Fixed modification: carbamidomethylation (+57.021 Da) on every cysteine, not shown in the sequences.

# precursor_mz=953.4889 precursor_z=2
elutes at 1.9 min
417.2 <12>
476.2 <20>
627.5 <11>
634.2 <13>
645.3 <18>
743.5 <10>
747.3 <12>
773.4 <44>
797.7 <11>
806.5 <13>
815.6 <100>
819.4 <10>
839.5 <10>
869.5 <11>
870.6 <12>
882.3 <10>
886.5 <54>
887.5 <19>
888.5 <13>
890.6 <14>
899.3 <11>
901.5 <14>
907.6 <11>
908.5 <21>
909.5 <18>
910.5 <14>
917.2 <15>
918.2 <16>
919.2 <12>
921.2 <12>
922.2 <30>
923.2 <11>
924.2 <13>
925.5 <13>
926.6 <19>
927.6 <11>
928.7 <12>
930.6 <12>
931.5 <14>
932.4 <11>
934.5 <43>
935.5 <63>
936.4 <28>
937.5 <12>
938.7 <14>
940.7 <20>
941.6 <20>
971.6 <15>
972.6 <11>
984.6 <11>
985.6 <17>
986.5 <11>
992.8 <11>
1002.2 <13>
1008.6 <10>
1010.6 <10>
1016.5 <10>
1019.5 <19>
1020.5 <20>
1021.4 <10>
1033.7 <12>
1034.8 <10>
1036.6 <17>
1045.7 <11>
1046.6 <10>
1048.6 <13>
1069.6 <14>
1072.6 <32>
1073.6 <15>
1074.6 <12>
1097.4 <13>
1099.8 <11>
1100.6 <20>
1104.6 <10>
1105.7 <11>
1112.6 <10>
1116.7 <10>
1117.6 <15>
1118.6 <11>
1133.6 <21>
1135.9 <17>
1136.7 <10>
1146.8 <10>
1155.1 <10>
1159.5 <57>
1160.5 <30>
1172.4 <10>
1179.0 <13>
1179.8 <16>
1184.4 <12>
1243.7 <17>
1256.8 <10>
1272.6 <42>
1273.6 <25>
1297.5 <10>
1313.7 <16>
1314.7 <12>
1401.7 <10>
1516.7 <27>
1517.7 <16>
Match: FEIN[Deamidated]ELSSVIQEVLER (0.98)
Chemical formula: C84H136N20O30
Theoretical neutral mass: 1904.9731 Da
Precursor error: -5.2 ppm
Share of listed intensity explained: 35%
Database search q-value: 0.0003
Peak annotations:
* 417.2 = y3
* 634.2 = b5
* 645.3 = y5
* 747.3 = b6
* 773.4 = y6
* 815.6 = y14^2
* 886.5 = y7
* 887.5 = y7 iso1
* 985.6 = y8
* 986.5 = y8 iso1
* 1020.5 = b9
* 1021.4 = b9 iso1
* 1072.6 = y9
* 1073.6 = y9 iso1
* 1133.6 = b10
* 1159.5 = y10
* 1160.5 = y10 iso1
* 1272.6 = y11
* 1273.6 = y11 iso1
* 1401.7 = y12
* 1516.7 = y13
* 1517.7 = y13 iso1

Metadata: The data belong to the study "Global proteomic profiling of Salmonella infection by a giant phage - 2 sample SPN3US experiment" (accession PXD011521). The study profiles the proteome of Salmonella enterica serovar Typhimurium cells infected with the giant phage SPN3US. It compares them with an uninfected culture at 20 minutes post infection. Each sample's gel lane was cut into six slices that were analysed separately. Peptides were produced with trypsin as the protease. Spectra from LTQ Orbitrap Velos. MS2 resolution: low (0.5 m/z tolerance).